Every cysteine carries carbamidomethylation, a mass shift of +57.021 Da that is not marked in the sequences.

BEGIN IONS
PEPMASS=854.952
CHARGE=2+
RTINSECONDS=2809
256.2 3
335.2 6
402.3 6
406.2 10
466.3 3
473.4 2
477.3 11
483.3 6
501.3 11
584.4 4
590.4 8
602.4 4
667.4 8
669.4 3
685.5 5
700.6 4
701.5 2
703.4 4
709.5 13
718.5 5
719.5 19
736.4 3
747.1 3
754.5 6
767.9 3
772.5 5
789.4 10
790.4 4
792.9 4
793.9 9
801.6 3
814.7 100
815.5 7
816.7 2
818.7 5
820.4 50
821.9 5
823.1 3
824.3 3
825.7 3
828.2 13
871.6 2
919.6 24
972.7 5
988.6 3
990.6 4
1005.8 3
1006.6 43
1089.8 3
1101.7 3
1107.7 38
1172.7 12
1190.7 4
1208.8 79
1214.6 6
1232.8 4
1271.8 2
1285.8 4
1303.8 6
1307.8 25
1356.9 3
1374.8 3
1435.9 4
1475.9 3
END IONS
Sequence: SSVQVTTSVTEIAATSK, 99%
Formula: C71H125N19O29 | Calculated monoisotopic mass: 1707.8891 Da | Neutral mass: 1707.889 Da | Residues the ladder does not order: S1-V3, S16-K17
Fragment ions: y3 (335.2); y4 (406.2); y5 (477.3); y6 (590.4); y7 (719.5); y8 (820.4); y9 (919.6); y10 (1006.6); y11 (1107.7); y12 (1208.8); y13 (1307.8); y14 (1435.9); y14^2 (718.5); b4 (402.3); b5 (501.3); b6 (602.4); b7 (703.4); b10 (990.6); b12 (1232.8); b13 (1303.8); b14 (1374.8); b15 (1475.9); y10-H2O (988.6); y12-H2O (1190.7); y14-H2O^2 (709.5); b3-H2O (256.2); b5-H2O (483.3); b6-H2O (584.4); b7-H2O (685.5); b8-H2O (772.5); b9-H2O (871.6); b10-H2O (972.7); b11-H2O (1101.7); b13-H2O (1285.8); a5 (473.4)

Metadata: The digesting enzyme was trypsin. MS2 resolution: low (0.5 m/z tolerance).